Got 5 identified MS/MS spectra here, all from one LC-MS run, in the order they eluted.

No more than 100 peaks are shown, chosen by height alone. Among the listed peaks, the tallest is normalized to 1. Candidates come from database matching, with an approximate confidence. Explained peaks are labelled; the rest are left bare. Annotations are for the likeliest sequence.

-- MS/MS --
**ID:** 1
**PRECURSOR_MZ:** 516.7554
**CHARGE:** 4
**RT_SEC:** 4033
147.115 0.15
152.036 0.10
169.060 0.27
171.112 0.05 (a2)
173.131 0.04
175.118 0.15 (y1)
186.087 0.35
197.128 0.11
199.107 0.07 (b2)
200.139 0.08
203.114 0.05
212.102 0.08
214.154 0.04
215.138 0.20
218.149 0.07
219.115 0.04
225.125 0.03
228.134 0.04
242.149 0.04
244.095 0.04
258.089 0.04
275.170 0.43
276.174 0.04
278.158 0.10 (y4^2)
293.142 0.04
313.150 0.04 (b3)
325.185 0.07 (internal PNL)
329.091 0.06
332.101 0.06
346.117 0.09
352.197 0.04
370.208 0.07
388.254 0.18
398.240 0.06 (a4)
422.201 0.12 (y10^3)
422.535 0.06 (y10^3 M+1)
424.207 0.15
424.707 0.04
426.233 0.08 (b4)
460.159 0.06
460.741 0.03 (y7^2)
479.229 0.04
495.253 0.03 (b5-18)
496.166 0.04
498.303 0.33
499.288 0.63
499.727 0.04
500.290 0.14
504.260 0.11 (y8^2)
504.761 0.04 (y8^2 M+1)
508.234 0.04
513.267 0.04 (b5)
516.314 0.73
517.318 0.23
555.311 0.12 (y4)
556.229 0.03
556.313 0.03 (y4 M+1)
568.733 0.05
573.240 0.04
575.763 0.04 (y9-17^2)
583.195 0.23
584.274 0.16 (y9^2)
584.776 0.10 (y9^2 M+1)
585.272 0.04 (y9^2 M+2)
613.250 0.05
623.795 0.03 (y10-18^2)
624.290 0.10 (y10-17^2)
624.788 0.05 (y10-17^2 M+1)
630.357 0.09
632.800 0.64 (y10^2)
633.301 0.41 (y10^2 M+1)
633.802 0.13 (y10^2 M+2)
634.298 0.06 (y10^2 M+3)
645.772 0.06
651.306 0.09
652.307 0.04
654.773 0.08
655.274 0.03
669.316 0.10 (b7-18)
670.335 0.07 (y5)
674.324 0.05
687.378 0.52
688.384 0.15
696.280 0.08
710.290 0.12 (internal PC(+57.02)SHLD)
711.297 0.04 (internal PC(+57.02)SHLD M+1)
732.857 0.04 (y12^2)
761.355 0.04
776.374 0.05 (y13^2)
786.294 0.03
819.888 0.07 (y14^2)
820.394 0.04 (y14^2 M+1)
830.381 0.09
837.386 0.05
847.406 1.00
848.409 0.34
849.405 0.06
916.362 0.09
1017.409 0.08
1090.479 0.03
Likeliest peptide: TPNLSSSLPC(+57.02)SHLDSHRR
Estimated confidence: high
Other possibilities: none close

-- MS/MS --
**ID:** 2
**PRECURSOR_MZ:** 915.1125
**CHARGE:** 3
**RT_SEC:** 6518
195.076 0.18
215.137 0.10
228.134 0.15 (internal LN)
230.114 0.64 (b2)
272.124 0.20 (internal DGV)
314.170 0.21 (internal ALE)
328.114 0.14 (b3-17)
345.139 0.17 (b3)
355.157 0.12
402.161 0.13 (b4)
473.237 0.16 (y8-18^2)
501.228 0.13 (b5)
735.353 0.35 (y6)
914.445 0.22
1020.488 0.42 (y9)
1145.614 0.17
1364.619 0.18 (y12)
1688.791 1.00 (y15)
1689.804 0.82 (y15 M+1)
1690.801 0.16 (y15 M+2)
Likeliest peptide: TQDGVALEIQPLNSQEGLDSEDKEK
Estimated confidence: fairly high
Other possibilities: none close

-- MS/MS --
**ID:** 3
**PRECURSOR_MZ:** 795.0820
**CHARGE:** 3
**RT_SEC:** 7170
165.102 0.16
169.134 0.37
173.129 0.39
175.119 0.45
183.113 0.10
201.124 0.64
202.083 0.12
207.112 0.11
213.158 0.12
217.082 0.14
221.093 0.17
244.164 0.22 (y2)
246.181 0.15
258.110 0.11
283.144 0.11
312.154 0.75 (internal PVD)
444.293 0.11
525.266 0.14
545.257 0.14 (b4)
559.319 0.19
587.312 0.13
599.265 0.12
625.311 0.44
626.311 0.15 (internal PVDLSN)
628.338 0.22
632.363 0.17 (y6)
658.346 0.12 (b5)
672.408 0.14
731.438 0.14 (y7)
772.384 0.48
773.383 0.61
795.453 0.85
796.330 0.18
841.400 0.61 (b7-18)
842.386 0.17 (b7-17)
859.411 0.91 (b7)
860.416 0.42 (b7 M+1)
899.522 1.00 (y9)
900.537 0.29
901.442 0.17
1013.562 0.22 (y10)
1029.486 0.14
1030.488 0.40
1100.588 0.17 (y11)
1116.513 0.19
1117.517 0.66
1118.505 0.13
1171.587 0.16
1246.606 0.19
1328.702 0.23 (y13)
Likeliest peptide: FLHM(+15.99)LSNPVDLSNPAVISSTPK
Estimated confidence: fairly high
Other possibilities: none close

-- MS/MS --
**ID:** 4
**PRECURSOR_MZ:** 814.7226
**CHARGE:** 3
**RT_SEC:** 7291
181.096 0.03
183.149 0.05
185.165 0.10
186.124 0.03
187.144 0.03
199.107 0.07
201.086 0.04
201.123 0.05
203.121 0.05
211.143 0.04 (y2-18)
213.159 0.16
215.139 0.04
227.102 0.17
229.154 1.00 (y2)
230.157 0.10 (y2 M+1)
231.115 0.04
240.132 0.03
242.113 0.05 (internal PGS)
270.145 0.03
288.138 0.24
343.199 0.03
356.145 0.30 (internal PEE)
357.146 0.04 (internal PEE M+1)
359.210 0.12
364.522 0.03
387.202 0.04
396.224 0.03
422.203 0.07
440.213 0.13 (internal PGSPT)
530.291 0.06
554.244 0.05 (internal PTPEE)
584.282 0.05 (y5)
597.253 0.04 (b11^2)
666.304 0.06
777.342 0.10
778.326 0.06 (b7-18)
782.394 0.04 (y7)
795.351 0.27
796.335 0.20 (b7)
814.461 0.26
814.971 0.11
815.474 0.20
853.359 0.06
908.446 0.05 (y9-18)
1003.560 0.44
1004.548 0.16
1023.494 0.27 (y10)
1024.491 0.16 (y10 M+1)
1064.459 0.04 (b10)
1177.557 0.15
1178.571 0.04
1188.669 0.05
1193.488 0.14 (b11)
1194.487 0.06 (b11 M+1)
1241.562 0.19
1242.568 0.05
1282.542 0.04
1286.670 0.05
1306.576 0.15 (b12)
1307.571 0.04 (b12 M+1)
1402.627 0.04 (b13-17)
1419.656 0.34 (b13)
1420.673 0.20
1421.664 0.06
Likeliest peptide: MLSHDPDPNGELLPGSPTPEEPI
Estimated confidence: fairly high
Other possibilities: none close

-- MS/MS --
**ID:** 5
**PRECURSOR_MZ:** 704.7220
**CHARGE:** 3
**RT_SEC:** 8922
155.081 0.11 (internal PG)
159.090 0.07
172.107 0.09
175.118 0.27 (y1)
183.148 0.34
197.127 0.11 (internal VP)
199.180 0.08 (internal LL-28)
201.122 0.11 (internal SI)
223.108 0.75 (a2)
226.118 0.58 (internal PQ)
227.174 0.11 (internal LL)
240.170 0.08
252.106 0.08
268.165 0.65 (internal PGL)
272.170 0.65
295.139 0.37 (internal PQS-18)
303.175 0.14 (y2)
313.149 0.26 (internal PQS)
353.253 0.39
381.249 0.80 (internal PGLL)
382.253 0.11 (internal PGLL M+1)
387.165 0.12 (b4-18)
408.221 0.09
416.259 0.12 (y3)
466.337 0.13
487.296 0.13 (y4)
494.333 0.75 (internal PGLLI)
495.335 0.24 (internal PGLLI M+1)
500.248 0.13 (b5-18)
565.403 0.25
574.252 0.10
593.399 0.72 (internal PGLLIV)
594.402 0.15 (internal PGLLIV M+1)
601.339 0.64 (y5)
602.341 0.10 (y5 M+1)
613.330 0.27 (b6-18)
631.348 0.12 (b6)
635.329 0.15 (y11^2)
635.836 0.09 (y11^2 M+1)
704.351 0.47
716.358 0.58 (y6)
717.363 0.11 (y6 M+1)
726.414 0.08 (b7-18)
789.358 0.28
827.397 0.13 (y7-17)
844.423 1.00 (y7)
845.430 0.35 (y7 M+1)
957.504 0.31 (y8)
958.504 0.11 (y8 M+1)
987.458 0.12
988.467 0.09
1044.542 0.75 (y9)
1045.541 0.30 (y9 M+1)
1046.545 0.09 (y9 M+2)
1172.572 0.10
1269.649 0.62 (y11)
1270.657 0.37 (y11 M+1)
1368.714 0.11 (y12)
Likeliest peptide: SYPGLLIVPQSIQDNALQR
Estimated confidence: high
Other possibilities: none close

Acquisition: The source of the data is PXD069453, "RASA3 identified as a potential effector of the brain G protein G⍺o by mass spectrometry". The analysed material came from Mus musculus. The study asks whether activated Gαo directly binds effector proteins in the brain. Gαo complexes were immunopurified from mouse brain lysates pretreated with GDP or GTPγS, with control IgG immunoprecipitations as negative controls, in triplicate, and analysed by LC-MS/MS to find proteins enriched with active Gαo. Proteins were subjected to digestion with trypsin. Acquisition was done on Q Exactive Plus.